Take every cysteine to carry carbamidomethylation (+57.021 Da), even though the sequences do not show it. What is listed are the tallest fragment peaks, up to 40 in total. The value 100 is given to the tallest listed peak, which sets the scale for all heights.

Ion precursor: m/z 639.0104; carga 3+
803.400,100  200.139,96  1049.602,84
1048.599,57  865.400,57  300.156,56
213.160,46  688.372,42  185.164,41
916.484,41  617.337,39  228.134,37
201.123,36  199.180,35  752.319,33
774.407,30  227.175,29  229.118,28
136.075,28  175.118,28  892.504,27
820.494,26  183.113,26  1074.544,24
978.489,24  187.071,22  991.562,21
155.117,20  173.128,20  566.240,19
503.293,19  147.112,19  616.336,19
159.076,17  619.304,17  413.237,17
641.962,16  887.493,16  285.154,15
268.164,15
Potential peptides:
- VLILDDATSALDANSQLR (confidence 0.90)
PTMs: none
Theoretical neutral mass: 1914.0058 Da
Precursor error: +1.9 ppm
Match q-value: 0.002
Measured neutral mass: 1914.009 Da
Order not shown by the fragments: V1-L2, I3-T8, S9-A10, S15-L17
Peak labels:
- y1, 175.118
- a2, 185.164
- b2, 213.160
- int(ALD), 300.156
- y4, 503.293
- y5, 617.337
- y6, 688.372
- y7, 803.400
- y8, 916.484
- y10, 1074.544

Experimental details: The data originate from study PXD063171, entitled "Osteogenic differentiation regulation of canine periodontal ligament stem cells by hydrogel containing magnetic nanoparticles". Organism: Canis lupus lupus. Experimental condition: material: periodontal ligament stem cells. The protease used was trypsin. The mass spectrometer was Q Exactive.